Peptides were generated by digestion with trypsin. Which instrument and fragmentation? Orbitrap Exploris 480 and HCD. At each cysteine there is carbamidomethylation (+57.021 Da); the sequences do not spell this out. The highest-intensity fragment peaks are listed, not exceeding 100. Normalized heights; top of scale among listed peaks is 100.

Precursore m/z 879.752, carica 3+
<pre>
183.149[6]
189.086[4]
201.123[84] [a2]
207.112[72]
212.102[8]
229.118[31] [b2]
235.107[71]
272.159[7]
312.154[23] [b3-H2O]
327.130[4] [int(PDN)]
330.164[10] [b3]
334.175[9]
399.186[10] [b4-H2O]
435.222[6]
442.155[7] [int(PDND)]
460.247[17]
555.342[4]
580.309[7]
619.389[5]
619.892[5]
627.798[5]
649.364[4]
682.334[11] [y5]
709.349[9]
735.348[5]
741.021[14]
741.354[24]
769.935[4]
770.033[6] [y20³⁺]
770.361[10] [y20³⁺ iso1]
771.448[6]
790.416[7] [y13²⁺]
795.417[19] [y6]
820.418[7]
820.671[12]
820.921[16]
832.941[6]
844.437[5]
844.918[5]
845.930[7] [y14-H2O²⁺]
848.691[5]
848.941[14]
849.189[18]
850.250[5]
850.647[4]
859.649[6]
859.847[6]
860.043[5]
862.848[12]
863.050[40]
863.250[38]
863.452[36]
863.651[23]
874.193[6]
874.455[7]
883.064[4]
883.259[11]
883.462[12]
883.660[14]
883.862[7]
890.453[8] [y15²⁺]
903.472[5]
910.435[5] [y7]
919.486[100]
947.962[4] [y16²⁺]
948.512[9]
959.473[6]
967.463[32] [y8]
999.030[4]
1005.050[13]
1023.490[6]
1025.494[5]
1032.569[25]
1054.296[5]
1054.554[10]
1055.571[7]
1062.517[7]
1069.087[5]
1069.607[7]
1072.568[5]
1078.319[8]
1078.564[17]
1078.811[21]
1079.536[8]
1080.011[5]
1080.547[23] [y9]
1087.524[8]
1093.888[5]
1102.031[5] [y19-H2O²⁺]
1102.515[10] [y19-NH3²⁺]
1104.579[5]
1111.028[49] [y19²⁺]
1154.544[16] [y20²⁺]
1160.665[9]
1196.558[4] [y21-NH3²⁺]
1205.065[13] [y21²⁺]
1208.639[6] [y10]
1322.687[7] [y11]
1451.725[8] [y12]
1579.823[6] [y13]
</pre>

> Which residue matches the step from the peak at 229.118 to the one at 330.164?
Spacing 101.046 -> threonine (T), residue mass 101.048.

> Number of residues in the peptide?
Length: 23 residues.

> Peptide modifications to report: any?
Nope.

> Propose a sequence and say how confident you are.
1. DLTSPDNDAEKENKLGDICFSLR | 0.99